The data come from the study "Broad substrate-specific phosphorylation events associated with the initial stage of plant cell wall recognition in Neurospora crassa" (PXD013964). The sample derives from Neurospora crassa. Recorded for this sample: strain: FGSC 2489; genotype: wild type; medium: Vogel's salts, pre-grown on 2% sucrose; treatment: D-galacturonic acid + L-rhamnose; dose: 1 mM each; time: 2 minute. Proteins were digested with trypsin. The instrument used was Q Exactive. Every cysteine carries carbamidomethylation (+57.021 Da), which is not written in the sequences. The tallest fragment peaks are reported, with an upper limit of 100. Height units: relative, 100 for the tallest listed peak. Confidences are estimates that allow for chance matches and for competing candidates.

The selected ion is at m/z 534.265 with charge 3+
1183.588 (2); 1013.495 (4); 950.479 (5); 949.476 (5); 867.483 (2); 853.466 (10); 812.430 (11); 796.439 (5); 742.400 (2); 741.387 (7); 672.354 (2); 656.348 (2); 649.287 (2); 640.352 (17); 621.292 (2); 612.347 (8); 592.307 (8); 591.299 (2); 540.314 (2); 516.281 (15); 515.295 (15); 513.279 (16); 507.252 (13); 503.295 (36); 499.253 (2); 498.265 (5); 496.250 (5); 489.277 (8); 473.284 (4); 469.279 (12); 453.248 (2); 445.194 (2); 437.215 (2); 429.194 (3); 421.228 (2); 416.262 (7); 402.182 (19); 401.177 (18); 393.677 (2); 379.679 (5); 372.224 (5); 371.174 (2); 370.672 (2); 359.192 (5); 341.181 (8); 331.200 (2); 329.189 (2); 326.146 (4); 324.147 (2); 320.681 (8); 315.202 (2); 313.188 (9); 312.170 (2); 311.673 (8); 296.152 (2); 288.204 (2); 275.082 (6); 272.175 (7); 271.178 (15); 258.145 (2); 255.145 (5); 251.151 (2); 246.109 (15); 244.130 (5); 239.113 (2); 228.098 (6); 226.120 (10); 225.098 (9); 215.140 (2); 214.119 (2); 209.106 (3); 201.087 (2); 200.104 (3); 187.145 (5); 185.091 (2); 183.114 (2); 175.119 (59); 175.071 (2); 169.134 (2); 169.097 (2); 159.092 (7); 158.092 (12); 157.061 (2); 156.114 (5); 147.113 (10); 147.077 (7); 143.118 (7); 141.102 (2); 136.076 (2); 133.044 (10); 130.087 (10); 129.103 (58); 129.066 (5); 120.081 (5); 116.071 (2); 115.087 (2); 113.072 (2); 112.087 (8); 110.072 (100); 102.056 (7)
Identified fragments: 110.072 imm. H, 112.087 imm. R-NH3, 133.044 imm. C(cam), 147.077 a2, 157.061 b2-H2O, 158.092 y1-NH3, 175.071 b2, 175.119 y1, 201.087 b4-NH3(2+), 214.119 internal GGV, 258.145 internal SGL, 275.082 internal CGG, 311.673 y6-H2O(2+), 312.170 y6-NH3(2+), 320.681 y6(2+), 416.262 y4, 503.295 y5, 507.252 y10(2+), 592.307 y12(2+), 640.352 y6, 656.348 y13(2+), 796.439 y8, 853.466 y9, 1013.495 y10, 1183.588 y12
Candidate: SSDKGLCGGVHSGLAR, confident, 98%
Modified residues: only the fixed ones
Chemical formula: C64H109N23O23S
Protein match: ATP synthase subunit gamma (NCU09119, Q7S2M9)
Position in protein: 101-116
Species: Neurospora crassa
Termini: one end was not made by the enzyme
Stretches of unproven order: G5-L6, G9-V10, G13-A15